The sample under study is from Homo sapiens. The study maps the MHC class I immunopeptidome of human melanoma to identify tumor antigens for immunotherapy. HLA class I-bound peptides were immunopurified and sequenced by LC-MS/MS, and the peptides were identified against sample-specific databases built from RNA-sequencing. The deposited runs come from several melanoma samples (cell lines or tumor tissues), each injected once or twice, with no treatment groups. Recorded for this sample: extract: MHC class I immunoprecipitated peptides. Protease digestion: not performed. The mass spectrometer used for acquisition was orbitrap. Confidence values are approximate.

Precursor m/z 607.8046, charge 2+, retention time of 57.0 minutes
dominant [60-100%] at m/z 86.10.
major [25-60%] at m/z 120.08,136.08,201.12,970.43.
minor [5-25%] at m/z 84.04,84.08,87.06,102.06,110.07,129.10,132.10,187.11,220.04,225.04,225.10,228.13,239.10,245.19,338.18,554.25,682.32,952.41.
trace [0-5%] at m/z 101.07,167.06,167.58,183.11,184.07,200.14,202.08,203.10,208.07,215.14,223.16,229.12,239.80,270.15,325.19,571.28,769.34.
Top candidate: SHLTDQSSNLL
Confidence: almost certain, 99%
Close rivals: none
Calculated monoisotopic mass: 1213.5939 Da | Matched intensity: 59% | Bond coverage: 7 of 10 | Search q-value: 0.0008
Explained peaks: immonium L/I = 86.10; b(9) = 970.43; b(2) = 225.10; immonium Q-NH3 = 84.04; immonium H = 110.07; b(6) = 682.32; immonium N = 87.06; b(9)-H2O = 952.41; int NL = 228.13; b(3) = 338.18; y(1) = 132.10; b(5) = 554.25; y(2) = 245.19; int LT = 215.14; b(7) = 769.34; int NL-CO = 200.14; immonium Q = 101.07; int SN-H2O = 184.07; int SN = 202.08